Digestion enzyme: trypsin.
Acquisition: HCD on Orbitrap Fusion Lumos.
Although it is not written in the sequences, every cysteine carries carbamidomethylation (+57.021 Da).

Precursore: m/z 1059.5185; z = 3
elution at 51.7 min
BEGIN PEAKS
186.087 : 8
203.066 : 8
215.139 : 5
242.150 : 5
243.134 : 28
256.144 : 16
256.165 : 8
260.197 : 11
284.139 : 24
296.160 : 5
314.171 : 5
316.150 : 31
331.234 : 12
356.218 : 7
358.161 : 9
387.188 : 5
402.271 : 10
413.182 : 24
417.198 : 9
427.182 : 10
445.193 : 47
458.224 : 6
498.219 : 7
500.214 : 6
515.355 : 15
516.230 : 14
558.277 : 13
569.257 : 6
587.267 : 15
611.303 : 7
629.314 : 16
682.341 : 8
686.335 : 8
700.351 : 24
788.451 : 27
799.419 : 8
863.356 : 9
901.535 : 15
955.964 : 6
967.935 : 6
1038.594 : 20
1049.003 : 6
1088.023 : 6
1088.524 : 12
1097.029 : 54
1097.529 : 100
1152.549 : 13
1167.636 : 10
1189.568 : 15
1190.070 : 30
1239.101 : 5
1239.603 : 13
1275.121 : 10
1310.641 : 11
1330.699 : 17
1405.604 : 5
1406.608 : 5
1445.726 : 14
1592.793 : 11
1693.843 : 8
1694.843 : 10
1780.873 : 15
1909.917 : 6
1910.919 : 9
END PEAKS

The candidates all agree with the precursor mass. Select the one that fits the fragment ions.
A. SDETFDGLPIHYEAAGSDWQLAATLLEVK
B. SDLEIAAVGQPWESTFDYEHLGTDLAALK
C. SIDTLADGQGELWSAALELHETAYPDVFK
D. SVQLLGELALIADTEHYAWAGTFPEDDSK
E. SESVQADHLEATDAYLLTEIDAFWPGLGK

Candidate B, SDLEIAAVGQPWESTFDYEHLGTDLAALK. Count of matched b and y ions: 1 for A, 24 for B, 2 for C, 1 for D and 0 for E.

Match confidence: 99%
Explained peaks: 1097.529 (y19++ isotope), 1097.029 (y19++), 445.193 (b4), 316.150 (b3), 1190.070 (y21++ isotope), 243.134 (LE internal), 788.451 (y8), 413.182 (PWE internal), 284.139 (PW internal), 700.351 (b7), 1038.594 (y10), 1330.699 (y12), 256.144 (PW-CO internal), 629.314 (b6), 1189.568 (y21++), 515.355 (y5), 1780.873 (y16), 901.535 (y9), 1445.726 (y13), 558.277 (b5), 1152.549 (y20-NH3++), 1239.603 (y22++ isotope), 1088.524 (y19-NH3++), 331.234 (y3), 1592.793 (y14), 260.197 (y2), 402.271 (y4), 1694.843 (y15 isotope), 1167.636 (y11), 427.182 (b4-H2O), 358.161 (DLE internal), 417.198 (a4), 1910.919 (y17 isotope), 186.087 (GQ internal), 799.419 (b8), 203.066 (b2), 1693.843 (y15), 682.341 (b7-H2O), 256.165 (IAA internal), 611.303 (b6-H2O), 356.218 (LEI internal), 1909.917 (y17), 1088.023 (y19-H2O++), 500.214 (PWES internal), 215.139 (LE-CO internal), 242.150 (AAV internal), 387.188 (LGTD internal), 314.171 (EIA internal), 1239.101 (y22++), 296.160 (EIA-H2O internal)